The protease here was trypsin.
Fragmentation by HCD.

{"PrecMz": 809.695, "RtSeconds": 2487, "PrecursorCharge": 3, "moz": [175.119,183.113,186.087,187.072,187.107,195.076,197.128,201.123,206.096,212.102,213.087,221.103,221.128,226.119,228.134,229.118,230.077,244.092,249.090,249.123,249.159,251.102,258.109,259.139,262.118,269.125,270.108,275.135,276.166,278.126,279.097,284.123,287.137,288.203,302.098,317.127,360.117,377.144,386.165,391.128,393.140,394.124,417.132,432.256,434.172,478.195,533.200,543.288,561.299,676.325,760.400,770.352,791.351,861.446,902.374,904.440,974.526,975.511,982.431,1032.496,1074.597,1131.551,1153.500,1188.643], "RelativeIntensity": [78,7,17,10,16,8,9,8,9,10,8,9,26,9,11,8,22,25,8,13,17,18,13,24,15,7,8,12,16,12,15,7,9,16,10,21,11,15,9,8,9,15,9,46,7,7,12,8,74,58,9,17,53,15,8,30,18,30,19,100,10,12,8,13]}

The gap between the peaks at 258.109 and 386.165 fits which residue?
The gap comes to 128.056. The residue that fits is glutamine (Q), residue mass 128.059.

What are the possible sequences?
AADQM[Oxidation]TGQTFNDVGALDDEGVTR, 0.99

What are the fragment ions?
175.12 (y1), 183.11 (internal VT-H2O), 186.09 (internal GQ), 187.07 (internal AD), 201.12 (internal VT), 221.13 (internal TF-CO), 228.13 (internal VGA), 229.12 (internal LD), 230.08 (internal ND), 244.09 (internal DQ), 249.09 (internal M[Oxidation]T), 249.12 (internal TF), 258.11 (b3), 259.14 (y2-NH3), 262.12 (internal FN), 269.13 (internal TGQ-H2O), 276.17 (y2), 287.14 (internal TGQ), 302.10 (internal DEG), 377.14 (internal FND), 386.17 (b4), 391.13 (internal DQM[Oxidation]), 432.26 (y4), 434.17 (internal QM[Oxidation]TG), 478.20 (internal TFND), 533.20 (b5), 543.29 (y5-H2O), 561.30 (y5), 676.33 (y6), 791.35 (y7), 902.37 (b9-H2O), 904.44 (y8), 1032.50 (y10)